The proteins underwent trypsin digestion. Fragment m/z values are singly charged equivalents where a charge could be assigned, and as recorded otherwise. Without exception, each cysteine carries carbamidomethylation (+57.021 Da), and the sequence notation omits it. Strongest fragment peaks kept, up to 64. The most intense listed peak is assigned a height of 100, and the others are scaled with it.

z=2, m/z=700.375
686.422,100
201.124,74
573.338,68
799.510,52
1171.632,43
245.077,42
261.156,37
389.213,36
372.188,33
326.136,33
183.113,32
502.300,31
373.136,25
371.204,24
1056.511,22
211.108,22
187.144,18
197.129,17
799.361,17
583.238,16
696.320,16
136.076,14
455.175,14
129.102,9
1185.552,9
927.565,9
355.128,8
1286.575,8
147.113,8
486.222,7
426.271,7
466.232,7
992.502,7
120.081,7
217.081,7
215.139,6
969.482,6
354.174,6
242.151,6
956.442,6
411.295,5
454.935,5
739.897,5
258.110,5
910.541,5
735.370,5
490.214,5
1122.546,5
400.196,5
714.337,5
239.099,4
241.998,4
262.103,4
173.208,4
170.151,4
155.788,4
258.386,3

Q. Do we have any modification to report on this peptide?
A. No reportable modification.

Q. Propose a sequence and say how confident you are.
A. EVDEQILAIQNK (99%)

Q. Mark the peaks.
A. y1+ at 147.113, y2+ at 261.156, y3+ at 389.213, y4+ at 502.300, y5+ at 573.338, y6+ at 686.422, y7+ at 799.510, y8+ at 927.565, y10+ at 1171.632, b6+ at 714.337, y1-H2O+ at 129.102, y3-H2O+ at 371.204, y3-NH3+ at 372.188, y8-NH3+ at 910.541, b2-H2O+ at 211.108, b3-H2O+ at 326.136, b4-H2O+ at 455.175, b5-H2O+ at 583.238, b6-H2O+ at 696.320, a2+ at 201.124, int. DE-CO at 217.081, int. QI at 242.151, int. DE at 245.077, int. EQ at 258.110, int. DEQ-H2O at 355.128, int. DEQ at 373.136, int. ILAI at 411.295, int. QILA at 426.271, int. DEQI at 486.222

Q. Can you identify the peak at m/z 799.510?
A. The ion y7+ gives the peak at m/z 799.510; it corresponds to the last 7 residues (ILAIQNK), charge 1+.

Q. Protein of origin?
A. Tubulin beta chain (LOC113508948, A0A7E5X5Y1, Trichoplusia ni), residues 325 to 336.